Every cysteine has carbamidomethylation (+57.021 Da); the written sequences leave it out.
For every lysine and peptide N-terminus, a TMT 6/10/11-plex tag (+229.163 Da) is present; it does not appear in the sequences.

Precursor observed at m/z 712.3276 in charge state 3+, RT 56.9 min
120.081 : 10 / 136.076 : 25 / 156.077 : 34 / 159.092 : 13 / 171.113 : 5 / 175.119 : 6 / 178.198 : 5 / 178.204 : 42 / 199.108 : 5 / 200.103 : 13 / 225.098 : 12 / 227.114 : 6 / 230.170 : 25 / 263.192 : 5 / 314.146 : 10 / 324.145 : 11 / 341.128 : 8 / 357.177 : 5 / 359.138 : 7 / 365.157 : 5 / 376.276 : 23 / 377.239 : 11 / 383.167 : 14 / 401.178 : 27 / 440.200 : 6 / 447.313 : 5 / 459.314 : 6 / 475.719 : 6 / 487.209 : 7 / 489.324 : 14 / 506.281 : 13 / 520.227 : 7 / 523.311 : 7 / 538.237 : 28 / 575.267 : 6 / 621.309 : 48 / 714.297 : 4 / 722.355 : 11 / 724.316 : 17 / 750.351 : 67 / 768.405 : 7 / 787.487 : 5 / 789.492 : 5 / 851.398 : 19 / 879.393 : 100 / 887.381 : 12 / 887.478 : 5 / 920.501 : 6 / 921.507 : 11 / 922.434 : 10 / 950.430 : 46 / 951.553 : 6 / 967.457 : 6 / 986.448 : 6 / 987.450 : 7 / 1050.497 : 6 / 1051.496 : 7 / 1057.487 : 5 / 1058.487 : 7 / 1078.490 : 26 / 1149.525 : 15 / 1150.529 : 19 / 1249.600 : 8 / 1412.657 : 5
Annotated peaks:
156.08,y1
227.11,y2
314.15,y3
401.18,y4
538.24,y5
724.32,y6
887.38,y7
986.45,y8
1057.49,y9
377.24,b1
506.28,b2
621.31,b3
750.35,b4
879.39,b5
950.43,b6
1078.49,b7
1149.53,b8
383.17,y4-H2O
520.23,y5-H2O
722.36,a4
851.40,a5
922.43,a6
1050.50,a7
171.11,int(AV)
200.10,int(AQ)
225.10,int(HS)
324.15,int(WH)
487.21,int(YWH)
120.08,imm. F
136.08,imm. Y
159.09,imm. W
230.17,cleaved tag
987.45,y8 M+1
1051.50,a7 M+1
1150.53,b8 M+1
Plausible peptides:
1. FEDEEAQAVYWHSSAH: 99%
Precursor error: +0.7 ppm | Intensity explained: 74% | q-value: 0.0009 | Protein match: Threonine--tRNA ligase 1, cytoplasmic (Tars1, Q9D0R2) | Measured neutral mass: 2133.961 Da | Cleavage: one end was not made by the enzyme | Stretches of unproven order: none

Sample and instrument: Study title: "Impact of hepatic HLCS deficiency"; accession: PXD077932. Organism(s): Mus musculus. Experimental condition: run type: fraction series; material: liver; genotype: Hlcs floxed; time: 24 h fasted; tmt mix: eGFP-injected control and iCre-injected Hlcs liver knockout; fraction: 23. Protease used: trypsin. Peptides were fragmented with HCD and the spectra were recorded on Orbitrap Fusion Lumos.